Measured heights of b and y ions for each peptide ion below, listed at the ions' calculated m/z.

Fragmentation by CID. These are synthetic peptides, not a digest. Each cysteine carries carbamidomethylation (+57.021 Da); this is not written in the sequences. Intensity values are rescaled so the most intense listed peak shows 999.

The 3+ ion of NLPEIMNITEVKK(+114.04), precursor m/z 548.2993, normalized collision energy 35
228.13 60 = b2 | 359.71 10 = y5 2+ | 473.27 80 = y7 2+ | 488.32 10 = y3 | 617.36 10 = y4 | 691.87 10 = b12 2+ | 698.35 10 = b6 | 708.38 999 = y11 2+
718.41 30 = y5 | 812.40 10 = b7

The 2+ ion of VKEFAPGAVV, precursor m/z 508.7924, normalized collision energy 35
217.15 100 = y2 | 228.17 70 = b2 | 345.21 10 = y4 | 357.21 40 = b3 | 400.72 140 = b8 2+ | 442.27 999 = y5 | 450.25 699 = b9 2+ | 459.26 40 = y9 2+
504.28 20 = b4 | 513.30 20 = y6 | 575.32 879 = b5 | 660.37 40 = y7 | 672.37 40 = b6 | 729.39 10 = b7 | 789.41 140 = y8 | 800.43 410 = b8
899.50 460 = b9 | 917.51 20 = y9

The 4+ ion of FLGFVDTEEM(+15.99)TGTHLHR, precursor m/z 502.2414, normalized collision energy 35
261.16 421 = b2 | 274.48 26 = y7 3+ | 318.18 53 = b3 | 323.50 53 = y8 3+ | 360.70 158 = y6 2+ | 366.51 131 = y9 3+ | 409.52 79 = y10 3+ | 411.22 131 = y7 2+
425.26 26 = y3 | 443.21 394 = y11 3+ | 465.25 184 = b4 | 484.74 657 = y8 2+ | 514.57 79 = y13 3+ | 549.26 999 = y9 2+ | 563.59 53 = y14 3+ | 564.32 237 = b5
582.60 526 = y15 3+ | 613.78 289 = y10 2+ | 620.30 79 = y16 3+ | 664.31 368 = y11 2+ | 679.34 210 = b6 | 721.82 210 = y12 2+ | 771.35 105 = y13 2+ | 780.39 53 = b7
909.44 53 = b8

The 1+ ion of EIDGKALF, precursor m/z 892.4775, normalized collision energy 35
415.18 20 = b4 | 478.30 20 = y4 | 535.32 110 = y5 | 543.28 140 = b5 | 614.31 320 = b6 | 650.35 60 = y6 | 727.40 999 = b7 | 763.43 20 = y7

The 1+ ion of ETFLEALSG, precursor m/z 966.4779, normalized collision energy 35
476.24 10 = y5 | 491.25 30 = b4 | 589.32 10 = y6 | 620.29 60 = b5 | 691.33 230 = b6 | 736.39 30 = y7 | 804.41 909 = b7 | 891.45 999 = b8

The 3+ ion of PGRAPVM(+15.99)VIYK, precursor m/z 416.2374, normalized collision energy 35
147.11 87 = y1 | 240.14 87 = b5 2+ | 261.67 87 = y4 2+ | 289.67 304 = b6 2+ | 310.18 217 = y2 | 311.18 87 = b3 | 335.19 87 = y5 2+ | 363.19 782 = b7 2+
382.22 87 = b4 | 423.26 130 = y3 | 469.27 434 = b9 2+ | 522.33 999 = y4 | 546.82 43 = y9 2+ | 550.80 174 = b10 2+ | 575.33 434 = y10 2+ | 578.34 217 = b6
669.36 261 = y5 | 725.38 87 = b7 | 824.44 87 = b8

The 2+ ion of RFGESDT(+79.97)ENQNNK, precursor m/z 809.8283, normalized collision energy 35
261.16 140 = y2 | 304.18 310 = b2 | 361.20 80 = b3 | 375.20 210 = y3 | 437.16 40 = b7 2+ | 490.24 509 = b4 | 501.68 30 = b8 2+ | 503.26 50 = y4
521.70 10 = y8 2+ | 565.21 80 = y9 2+ | 577.27 160 = b5 | 617.30 649 = y5 | 622.73 70 = b10 2+ | 629.73 50 = y10 2+ | 679.75 220 = b11 2+ | 692.30 999 = b6
731.78 190 = y12 2+ | 736.78 290 = b12 2+ | 746.34 889 = y6 | 873.31 50 = b7 | 927.36 210 = y7 | 1002.36 180 = b8 | 1042.38 50 = y8 | 1116.40 260 = b9
1129.42 170 = y9 | 1244.46 110 = b10 | 1258.46 20 = y10 | 1315.48 260 = y11 | 1358.50 100 = b11 | 1462.55 10 = y12 | 1472.54 170 = b12

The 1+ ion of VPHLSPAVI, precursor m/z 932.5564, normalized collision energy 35
302.21 30 = y3 | 334.19 40 = b3 | 399.26 50 = y4 | 447.27 130 = b4 | 486.29 100 = y5 | 534.30 320 = b5 | 599.38 20 = y6 | 702.39 150 = b7
736.44 999 = y7 | 801.46 759 = b8 | 833.49 70 = y8

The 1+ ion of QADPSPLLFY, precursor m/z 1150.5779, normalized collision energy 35
442.23 10 = y3 | 499.21 20 = b5 | 652.37 480 = y5 | 709.35 120 = b7 | 739.40 20 = y6 | 822.44 519 = b8 | 836.46 559 = y7 | 951.48 340 = y8
969.50 999 = b9

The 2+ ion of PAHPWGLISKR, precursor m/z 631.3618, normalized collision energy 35
306.16 150 = b3 | 380.20 100 = b7 2+ | 390.25 30 = y3 | 403.21 30 = b4 | 478.79 160 = y8 2+ | 503.33 40 = y4 | 544.31 10 = b10 2+ | 547.32 330 = y9 2+
582.84 40 = y10 2+ | 589.29 120 = b5 | 616.41 30 = y5 | 646.31 10 = b6 | 673.44 200 = y6 | 759.39 20 = b7 | 859.51 110 = y7 | 872.48 80 = b8
956.57 999 = y8 | 959.51 20 = b9 | 1087.60 60 = b10 | 1093.63 20 = y9